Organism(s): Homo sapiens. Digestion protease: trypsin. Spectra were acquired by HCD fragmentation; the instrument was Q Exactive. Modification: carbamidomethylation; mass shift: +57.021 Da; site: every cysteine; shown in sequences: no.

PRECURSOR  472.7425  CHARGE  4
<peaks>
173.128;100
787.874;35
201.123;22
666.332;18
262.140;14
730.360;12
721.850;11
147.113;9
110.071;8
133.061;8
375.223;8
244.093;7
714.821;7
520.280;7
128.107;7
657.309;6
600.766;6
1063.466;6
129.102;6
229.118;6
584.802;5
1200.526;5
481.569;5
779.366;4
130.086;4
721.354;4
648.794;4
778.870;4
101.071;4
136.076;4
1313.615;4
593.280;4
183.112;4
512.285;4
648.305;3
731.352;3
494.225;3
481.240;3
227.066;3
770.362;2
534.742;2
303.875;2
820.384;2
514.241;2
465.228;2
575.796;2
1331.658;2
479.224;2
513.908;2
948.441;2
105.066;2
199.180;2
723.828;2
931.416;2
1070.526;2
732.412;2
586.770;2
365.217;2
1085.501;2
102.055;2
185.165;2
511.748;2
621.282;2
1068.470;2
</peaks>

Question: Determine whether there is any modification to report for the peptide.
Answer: No reportable modification.

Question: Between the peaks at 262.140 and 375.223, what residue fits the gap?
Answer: Observed difference: 113.083. Matching residue: leucine or isoleucine (L/I). Residue mass: 113.084.

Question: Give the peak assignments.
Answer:
y1	147.113
y2	262.140
y3	375.223
y4	512.285
y6	770.362
y8 2+	520.280
y9 2+	584.802
y10	1331.658
y10 2+	666.332
y11 2+	730.360
y12 2+	787.874
b2	201.123
y1-H2O	129.102
y1-NH3	130.086
y9-H2O 2+	575.796
y11-H2O 2+	721.354
y11-NH3 2+	721.850
y12-H2O 2+	778.870
y12-NH3 2+	779.366
b2-H2O	183.112
a2	173.128
internal-ID	229.118
internal-DQ	244.093
Imm-Q	101.071
Imm-E	102.055
Imm-H	110.071
Imm-Y	136.076

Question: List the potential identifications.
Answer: SIIDQYELREEHLDK (prob. 0.99)

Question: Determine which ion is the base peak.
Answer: The ion observed at m/z 173.128 is a2. It represents the first 2 residues (SI), charge 1+, minus CO.

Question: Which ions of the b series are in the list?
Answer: b2.

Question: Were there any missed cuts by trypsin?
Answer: Yes, 1: after R9.